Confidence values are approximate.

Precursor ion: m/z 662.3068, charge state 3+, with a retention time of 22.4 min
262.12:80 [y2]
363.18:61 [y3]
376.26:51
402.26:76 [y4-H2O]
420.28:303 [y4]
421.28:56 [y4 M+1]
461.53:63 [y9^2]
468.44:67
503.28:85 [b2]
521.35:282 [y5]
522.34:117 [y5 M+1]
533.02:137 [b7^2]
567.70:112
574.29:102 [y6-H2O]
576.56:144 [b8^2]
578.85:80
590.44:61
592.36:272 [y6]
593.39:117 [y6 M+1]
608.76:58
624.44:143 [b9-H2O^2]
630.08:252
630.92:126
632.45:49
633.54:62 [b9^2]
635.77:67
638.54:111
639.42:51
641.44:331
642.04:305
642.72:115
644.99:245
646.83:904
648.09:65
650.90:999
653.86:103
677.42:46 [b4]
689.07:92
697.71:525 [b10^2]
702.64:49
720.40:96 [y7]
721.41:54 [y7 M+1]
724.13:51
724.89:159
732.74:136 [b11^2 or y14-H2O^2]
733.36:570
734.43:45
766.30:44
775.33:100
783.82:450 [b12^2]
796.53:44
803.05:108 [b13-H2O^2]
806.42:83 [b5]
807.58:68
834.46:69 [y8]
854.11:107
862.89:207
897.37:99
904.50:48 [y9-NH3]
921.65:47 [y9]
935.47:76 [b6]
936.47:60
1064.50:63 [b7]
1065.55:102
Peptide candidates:
#1 [TMT6plex]-SWSSEEESNQATGTSR (confidence 99%)
Mods: a TMT 6/10/11-plex tag on the N-terminus
Formula: C77[13C]4H126N23[15N]O34
Matched intensity: 40%
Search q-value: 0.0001
Order taken from the database: S1-W2, S15-R16

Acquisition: Sampled organism(s): Homo sapiens. Conditions of this sample: run type: fraction series; strain: Jurkat; material: cells; health: T-cell acute lymphoblastic leukemia cell line; time: 4 hours; tmt channels: vehicle (DMSO) x3, ALV1 1 µM, ALV2 1 µM; fraction: 14. The proteins were cleaved with trypsin. Tandem mass spectra were obtained on Orbitrap Fusion Lumos by means of CID fragmentation. Fragment m/z values are accurate only to about 0.5.